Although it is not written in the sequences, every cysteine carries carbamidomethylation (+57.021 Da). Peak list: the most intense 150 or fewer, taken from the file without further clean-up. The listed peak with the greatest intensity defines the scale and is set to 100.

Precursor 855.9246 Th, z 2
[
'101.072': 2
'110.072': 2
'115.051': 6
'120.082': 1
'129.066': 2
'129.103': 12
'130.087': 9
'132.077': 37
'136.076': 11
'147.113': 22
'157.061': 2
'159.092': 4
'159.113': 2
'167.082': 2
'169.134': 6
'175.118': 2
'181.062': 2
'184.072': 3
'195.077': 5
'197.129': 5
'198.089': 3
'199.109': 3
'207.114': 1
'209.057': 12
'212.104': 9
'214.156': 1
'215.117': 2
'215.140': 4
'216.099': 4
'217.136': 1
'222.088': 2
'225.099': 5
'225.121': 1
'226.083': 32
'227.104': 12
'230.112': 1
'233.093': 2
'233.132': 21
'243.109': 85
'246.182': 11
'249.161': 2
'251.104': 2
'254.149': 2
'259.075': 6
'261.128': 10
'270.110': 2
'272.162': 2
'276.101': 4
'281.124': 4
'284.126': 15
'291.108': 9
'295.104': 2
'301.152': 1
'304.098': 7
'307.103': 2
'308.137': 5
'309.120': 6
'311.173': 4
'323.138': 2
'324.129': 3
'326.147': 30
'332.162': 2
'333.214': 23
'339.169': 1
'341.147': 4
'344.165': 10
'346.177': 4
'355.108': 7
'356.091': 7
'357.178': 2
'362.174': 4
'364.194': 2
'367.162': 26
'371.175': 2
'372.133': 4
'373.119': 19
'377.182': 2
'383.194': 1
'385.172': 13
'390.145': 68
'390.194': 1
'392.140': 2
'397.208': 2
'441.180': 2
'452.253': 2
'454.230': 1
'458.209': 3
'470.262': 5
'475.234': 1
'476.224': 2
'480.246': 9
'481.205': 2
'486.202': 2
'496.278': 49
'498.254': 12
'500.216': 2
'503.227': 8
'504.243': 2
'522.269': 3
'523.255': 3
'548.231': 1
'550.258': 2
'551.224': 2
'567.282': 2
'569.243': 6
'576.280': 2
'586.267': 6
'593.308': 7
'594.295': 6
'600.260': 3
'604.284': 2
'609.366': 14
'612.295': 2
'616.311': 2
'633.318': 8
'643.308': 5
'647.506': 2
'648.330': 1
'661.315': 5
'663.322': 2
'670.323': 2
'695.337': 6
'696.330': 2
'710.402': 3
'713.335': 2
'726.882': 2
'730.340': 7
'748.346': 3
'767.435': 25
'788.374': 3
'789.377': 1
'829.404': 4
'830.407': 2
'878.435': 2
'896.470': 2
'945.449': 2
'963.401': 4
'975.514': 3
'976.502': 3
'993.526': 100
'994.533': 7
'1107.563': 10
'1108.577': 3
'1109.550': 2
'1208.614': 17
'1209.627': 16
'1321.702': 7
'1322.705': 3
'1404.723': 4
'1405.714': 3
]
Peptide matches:
  NQM[Oxidation]ITNPEGTIYSVK | 99%
Molecular formula: C73H119N19O26S; Error: +3.0 ppm; Bonds covered: 13 of 14; Protein match: Chaperone protein DnaK (dnaK, A0AA87TFF2); Location: 55-69; Neutral mass: 1709.835 Da; Order not shown by the fragments: N1-Q2
Peak annotations:
101.072 immonium Q
129.103 y1-H2O
130.087 y1-NH3
136.076 immonium Y
147.113 y1
197.129 internal IT-H2O
198.089 internal TN-H2O
199.109 internal PE-CO
212.104 internal NP
215.117 a2
215.140 internal IT
216.099 internal TN
225.099 b2-H2O
226.083 b2-NH3
227.104 internal PE
233.093 internal YS-H2O
233.132 internal M[Oxidation]I-CO
243.109 b2
246.182 y2
251.104 internal YS
254.149 internal GTI-H2O
261.128 internal M[Oxidation]I
272.162 internal GTI
276.101 internal QM[Oxidation]
284.126 internal PEG
323.138 internal NPE-H2O
326.147 b3-CH4SO
333.214 y3
341.147 internal NPE
344.165 internal M[Oxidation]IT-H2O
362.174 internal M[Oxidation]IT
372.133 b3-H2O
373.119 b3-NH3
385.172 internal PEGT
390.145 b3
475.234 a4
486.202 b4-NH3
496.278 y4
498.254 internal PEGTI
503.227 b4
586.267 b5-H2O
609.366 y5
710.402 y6
767.435 y7
896.470 y8
975.514 y9-H2O
976.502 y9-NH3
993.526 y9
994.533 y9 M+1
1107.563 y10
1208.614 y11
1209.627 y11 M+1
1321.702 y12
1322.705 y12 M+1

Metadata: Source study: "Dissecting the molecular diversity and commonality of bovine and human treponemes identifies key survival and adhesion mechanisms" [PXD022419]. Sample conditions: material: cell pellet. The digest was prepared with trypsin. The instrument in this experiment was Q Exactive.